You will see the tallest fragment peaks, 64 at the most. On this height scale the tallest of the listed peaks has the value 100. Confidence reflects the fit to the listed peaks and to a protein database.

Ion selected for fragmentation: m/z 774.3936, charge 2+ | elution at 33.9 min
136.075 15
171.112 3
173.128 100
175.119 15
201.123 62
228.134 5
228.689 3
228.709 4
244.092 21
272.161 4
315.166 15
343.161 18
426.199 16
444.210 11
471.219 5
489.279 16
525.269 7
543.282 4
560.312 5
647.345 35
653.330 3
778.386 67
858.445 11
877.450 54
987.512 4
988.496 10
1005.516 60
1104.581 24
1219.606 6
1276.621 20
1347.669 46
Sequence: TVAGDVQVMSAGSGIR
Match confidence: almost certain
Mods: none
Formula: C63H110N20O23S
Theoretical neutral mass: 1546.7773 Da
Precursor error: -3.0 ppm
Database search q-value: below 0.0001
Order not shown by the fragments: T1-V2, G12-I15
Interpreted peaks: 175.119 (y1+); 489.279 (y5+); 560.312 (y6+); 647.345 (y7+); 778.386 (y8+); 877.450 (y9+); 1005.516 (y10+); 1104.581 (y11+); 1219.606 (y12+); 1276.621 (y13+); 1347.669 (y14+); 201.123 (b2+); 272.161 (b3+); 444.210 (b5+); 543.282 (b6+); 987.512 (y10-H2O+); 426.199 (b5-H2O+); 525.269 (b6-H2O+); 653.330 (b7-H2O+); 173.128 (a2+); 171.112 (VA internal); 228.134 (VQ internal); 244.092 (AGD internal); 315.166 (GSGI internal); 343.161 (DVQ internal)

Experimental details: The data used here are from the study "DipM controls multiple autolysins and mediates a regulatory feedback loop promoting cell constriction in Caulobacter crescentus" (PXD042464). Sample: Caulobacter vibrioides. The enzyme used for digestion was trypsin. These are HCD spectra acquired on Q Exactive Plus.